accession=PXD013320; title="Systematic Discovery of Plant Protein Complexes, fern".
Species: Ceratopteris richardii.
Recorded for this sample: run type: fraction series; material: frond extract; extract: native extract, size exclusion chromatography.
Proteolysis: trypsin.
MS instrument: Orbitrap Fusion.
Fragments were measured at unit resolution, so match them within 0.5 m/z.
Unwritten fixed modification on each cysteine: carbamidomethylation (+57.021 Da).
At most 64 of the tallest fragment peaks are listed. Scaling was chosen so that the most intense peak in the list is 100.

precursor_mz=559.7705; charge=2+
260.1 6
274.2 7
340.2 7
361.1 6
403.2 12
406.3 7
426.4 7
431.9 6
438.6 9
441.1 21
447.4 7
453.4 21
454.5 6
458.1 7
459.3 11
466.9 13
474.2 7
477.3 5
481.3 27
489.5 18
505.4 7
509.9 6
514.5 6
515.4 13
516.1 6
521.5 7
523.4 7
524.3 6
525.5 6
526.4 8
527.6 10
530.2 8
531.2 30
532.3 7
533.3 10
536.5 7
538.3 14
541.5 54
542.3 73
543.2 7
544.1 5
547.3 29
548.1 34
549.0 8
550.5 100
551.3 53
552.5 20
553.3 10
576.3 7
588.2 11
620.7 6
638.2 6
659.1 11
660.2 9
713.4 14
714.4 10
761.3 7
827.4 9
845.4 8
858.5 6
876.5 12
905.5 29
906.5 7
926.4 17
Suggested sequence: ELDTEQEVR, 99%
PTMs: none | Formula: C45H75N13O20 | Monoisotopic mass: 1117.5251 Da | Share of listed intensity explained: 30% | Bond coverage: 6 of 8 | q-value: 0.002 | Neutral mass: 1117.526 Da | Order not shown by the fragments: E1-L2, V8-R9
Peak assignments:
  550.5 prec-H2O++
  531.2 y4
  441.1 b4-H2O
  926.4 b8-H2O
  876.5 y7
  403.2 y3
  459.3 b4
  588.2 b5
  827.4 b7-H2O
  438.6 y7++
  845.4 b7
  340.2 b3-H2O
  532.3 y4 isotope
  761.3 y6
  274.2 y2
  858.5 y7-H2O